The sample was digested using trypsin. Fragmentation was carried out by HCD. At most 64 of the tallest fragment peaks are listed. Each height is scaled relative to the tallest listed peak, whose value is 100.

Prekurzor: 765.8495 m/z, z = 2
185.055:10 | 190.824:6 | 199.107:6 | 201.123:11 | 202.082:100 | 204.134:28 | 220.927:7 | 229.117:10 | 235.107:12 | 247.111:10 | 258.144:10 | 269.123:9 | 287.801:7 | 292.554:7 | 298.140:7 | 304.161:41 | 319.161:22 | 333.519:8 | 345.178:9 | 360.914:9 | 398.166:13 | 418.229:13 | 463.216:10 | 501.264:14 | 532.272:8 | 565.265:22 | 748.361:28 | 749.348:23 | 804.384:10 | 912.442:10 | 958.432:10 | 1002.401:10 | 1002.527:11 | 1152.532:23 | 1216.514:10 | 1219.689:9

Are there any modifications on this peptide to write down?
Yes. To be listed: oxidation on M10.

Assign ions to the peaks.
b2-NH3 (185.055) | b2 (202.082) | y2 (204.134) | internal LSG (258.144) | b3-NH3 (298.140) | y3 (319.161) | y4 (418.229) | y5-CH4SO (501.264) | y5 (565.265) | y8 (958.432) | y11-CH4SO (1152.532)

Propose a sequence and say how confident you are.
SNLSGNYMVM(ox)VDGK
Posterior probability: 90%
Runners-up: SNLSGNYM(ox)VMVDGK (5%)
Localization is not certain.

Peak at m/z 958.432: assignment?
That peak, m/z 958.432, is y8: the last 8 residues (YMVMVDGK), charge 1+.

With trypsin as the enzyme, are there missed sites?
It has none.

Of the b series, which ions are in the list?
b2.

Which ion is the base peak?
The ion b2 gives the peak at m/z 202.082; it corresponds to the first 2 residues (SN), charge 1+.